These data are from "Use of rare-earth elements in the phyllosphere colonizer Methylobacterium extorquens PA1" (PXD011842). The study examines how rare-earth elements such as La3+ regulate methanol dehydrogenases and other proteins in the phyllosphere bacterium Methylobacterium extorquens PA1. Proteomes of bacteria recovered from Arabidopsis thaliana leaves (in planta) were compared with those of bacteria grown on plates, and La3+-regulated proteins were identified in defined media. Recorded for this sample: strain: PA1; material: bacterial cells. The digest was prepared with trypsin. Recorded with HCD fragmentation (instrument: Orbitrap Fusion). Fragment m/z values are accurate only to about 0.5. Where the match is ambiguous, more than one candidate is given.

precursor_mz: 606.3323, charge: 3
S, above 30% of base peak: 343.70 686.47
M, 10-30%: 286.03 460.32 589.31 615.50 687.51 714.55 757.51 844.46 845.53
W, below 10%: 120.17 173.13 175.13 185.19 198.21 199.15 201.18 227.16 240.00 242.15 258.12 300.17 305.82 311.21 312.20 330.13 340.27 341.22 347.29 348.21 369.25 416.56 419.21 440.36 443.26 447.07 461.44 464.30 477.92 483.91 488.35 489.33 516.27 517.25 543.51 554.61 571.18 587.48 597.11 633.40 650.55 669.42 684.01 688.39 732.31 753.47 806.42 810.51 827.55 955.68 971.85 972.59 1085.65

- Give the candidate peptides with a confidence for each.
  * DGLFTVVLQSAPEITAR [firm]

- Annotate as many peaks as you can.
  y6: 686.47
y6++: 343.70
y8: 844.46
y6 iso1: 687.51
y4: 460.32
y7: 757.51
y5: 589.31
b7-H2O: 714.55
y9: 972.59
b5-H2O: 516.27
b2: 173.13
imm. F: 120.17
y10++: 543.51
a3: 258.12
y10: 1085.65
y6-NH3: 669.42
y3: 347.29
y4 iso1: 461.44
b6: 633.40
y1: 175.13

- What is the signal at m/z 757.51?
  For m/z 757.51, the assignment is y7: the last 7 residues (APEITAR), charge 1+.

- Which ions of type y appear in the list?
  y1, y3, y4, y5, y6, y7, y8, y9 and y10.

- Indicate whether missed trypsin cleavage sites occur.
  Missed sites: 0.

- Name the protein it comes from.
  RND efflux transporter, MFP subunit (cliB, A0A2N9AK57), residues 222 to 238; number of other genes with the same peptide: 2.